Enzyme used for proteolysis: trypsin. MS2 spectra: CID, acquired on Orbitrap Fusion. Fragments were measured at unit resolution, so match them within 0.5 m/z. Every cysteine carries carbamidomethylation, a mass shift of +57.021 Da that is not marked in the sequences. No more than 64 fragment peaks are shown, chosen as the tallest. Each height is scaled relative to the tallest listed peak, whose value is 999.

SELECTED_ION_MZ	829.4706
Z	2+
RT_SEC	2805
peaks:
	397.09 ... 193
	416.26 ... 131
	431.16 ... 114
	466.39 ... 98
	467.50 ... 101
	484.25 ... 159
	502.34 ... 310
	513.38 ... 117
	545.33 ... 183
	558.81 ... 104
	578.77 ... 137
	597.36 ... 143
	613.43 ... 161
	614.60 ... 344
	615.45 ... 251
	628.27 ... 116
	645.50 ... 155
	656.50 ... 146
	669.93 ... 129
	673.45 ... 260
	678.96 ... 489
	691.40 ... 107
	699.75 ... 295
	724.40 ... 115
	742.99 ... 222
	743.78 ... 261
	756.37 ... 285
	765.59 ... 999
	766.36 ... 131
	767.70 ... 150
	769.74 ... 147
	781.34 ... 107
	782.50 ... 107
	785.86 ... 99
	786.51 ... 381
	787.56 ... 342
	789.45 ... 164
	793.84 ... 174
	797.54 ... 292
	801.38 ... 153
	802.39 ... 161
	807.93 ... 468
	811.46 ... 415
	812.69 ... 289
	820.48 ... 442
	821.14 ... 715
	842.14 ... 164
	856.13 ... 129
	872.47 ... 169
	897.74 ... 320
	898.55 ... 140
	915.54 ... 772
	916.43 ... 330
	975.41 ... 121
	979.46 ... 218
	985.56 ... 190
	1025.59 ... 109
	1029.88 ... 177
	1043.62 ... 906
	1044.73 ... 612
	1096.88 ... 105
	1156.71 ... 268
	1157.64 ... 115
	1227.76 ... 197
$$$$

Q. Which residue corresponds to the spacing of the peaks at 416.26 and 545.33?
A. Gap 129.07: glutamate (E), residue mass 129.04.

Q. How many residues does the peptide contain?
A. A total of 14 residues.

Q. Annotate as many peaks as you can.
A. {"y8": 1043.62, "y7": 915.54, "y8 isotope": 1044.73, "y11(2+)": 678.96, "precursor-H2O(2+)": 820.48, "y6": 786.51, "y10(2+)": 614.60, "y7 isotope": 916.43, "b5": 502.34, "y9": 1156.71, "y5": 673.45, "y10": 1227.76, "b9": 985.56, "y4": 545.33, "b8": 872.47, "b5-H2O": 484.25, "b6-H2O": 597.36, "y3": 416.26, "y9 isotope": 1157.64, "b4": 431.16, "y8-H2O": 1025.59}

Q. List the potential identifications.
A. ATEEAIKELQERLK (99%)

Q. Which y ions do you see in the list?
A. y3, y4, y5, y6, y7, y8, y9, y10 and y11.

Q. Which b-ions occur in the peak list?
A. b4, b5, b8 and b9.